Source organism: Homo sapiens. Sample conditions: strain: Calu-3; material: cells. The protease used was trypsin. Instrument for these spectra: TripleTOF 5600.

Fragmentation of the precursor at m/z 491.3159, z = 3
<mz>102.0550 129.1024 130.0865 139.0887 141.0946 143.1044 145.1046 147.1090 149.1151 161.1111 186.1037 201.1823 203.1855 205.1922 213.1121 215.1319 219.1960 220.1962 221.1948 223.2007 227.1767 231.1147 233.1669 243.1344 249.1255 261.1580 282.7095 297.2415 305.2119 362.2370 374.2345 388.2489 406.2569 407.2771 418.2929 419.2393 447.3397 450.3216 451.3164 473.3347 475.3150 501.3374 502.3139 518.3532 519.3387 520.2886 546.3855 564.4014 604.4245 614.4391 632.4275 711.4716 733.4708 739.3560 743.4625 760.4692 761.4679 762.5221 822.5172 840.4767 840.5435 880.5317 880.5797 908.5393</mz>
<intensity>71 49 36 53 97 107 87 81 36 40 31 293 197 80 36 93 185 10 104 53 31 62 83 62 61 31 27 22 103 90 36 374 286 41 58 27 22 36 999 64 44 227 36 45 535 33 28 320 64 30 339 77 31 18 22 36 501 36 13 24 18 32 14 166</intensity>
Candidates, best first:
1. [iTRAQ8plex]-TLLEFLK[iTRAQ8plex] [99%]
PTMs: an iTRAQ 8-plex tag on the N-terminus and an iTRAQ 8-plex tag on K7
Elemental formula: C56[13C]14H118N14[15N]2O17
Backbone bonds with an ion: 6 of 6
Protein: Translation initiation factor eIF2B subunit alpha (EIF2B1, Q14232)
Residues whose order the peaks leave open: none
Ion assignments:
y1	451.3164
b2	519.3387
b4	761.4679
b3	632.4275
y2	564.4014
b1	406.2569
b2-H2O	501.3374
b5	908.5393
cleaved tag	305.2119
y3	711.4716
imm E	102.0550
a3	604.4245
internal LE	243.1344
a4	733.4708
internal LL	227.1767
internal FL	261.1580
y2++	282.7095
b4-H2O	743.4625